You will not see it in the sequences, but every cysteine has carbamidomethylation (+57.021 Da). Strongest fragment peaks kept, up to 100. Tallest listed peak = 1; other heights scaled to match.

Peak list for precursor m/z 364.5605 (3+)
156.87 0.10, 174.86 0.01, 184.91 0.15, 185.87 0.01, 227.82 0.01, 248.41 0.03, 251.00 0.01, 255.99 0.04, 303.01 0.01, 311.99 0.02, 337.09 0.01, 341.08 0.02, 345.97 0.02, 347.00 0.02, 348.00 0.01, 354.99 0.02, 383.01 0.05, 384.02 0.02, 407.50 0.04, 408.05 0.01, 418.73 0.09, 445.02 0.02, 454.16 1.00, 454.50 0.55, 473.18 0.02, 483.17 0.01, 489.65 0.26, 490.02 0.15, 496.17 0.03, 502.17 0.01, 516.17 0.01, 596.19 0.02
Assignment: LAALGGLIAHR
Confidence: almost certain
PTMs: none | Theoretical neutral mass: 1090.6611 Da | Intensity explained: 64% | Bonds covered: 6 of 10 | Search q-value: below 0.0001 | Observed mass: 1090.660 Da
Interpreted peaks: 184.91 b2, 248.41 y4++, 255.99 b3, 341.08 a4, 345.97 b8-H2O++, 354.99 b8++, 383.01 y3, 384.02 y3 iso1, 418.73 y8++, 454.16 y9++, 483.17 b6, 489.65 y10++, 496.17 y4, 596.19 b7

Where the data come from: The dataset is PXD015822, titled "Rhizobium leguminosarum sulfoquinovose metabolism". The sample material stems from Rhizobium cf. leguminosarum. Experimental condition: material: whole cell lysate; treatment: sulfoquinovose. Enzyme used for proteolysis: trypsin. Acquisition details: instrument LTQ Orbitrap Elite, fragmentation CID. Fragment m/z values are accurate only to about 0.5.